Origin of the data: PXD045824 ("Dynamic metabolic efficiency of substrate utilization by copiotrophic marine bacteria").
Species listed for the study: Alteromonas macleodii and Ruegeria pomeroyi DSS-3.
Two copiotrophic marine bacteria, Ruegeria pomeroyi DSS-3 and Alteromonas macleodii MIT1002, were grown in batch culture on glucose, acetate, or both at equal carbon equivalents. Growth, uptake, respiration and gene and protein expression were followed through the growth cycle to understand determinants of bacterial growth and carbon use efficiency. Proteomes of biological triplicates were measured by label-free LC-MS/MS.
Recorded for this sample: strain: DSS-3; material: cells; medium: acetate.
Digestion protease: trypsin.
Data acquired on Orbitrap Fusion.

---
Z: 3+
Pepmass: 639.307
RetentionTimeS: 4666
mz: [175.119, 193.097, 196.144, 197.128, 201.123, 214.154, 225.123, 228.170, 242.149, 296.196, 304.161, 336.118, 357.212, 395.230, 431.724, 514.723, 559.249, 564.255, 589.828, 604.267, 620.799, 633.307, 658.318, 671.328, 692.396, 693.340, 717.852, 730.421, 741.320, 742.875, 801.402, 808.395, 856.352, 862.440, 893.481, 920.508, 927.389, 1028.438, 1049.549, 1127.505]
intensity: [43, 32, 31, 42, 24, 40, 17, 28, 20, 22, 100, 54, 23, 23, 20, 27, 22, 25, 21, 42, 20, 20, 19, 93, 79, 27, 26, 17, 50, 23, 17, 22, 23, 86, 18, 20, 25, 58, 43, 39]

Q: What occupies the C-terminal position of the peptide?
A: Arginine (R).

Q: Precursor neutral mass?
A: 1914.899 Da, i.e. (m/z − 1.00728) × 3.

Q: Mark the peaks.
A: {"175.119": "y1 +R", "304.161": "y2 +E", "604.267": "y5 +GQD", "741.320": "y6 +H", "856.352": "y7 +D", "927.389": "y8 +A", "1028.438": "y9 +T", "514.723": "y9++", "1127.505": "y10 +V", "564.255": "y10++", "620.799": "y11++ +I", "242.149": "b2 +QL", "225.123": "b2-NH3", "559.249": "b5-H2O", "658.318": "b6-H2O", "214.154": "a2", "633.307": "precursor-H2O+++", "201.123": "internal VT", "336.118": "internal GYD"}

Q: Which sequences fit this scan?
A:
#1 QLGYDVIVTADHGQDER (secure)

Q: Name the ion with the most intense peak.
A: m/z 304.161 is identified as y2, representing the last 2 residues (ER), charge 1+.

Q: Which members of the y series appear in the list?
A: y1, y2, y5, y6, y7, y8, y9, y10 and y11.

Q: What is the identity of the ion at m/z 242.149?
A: The m/z 242.149 peak is b2, meaning the first 2 residues (QL), charge 1+.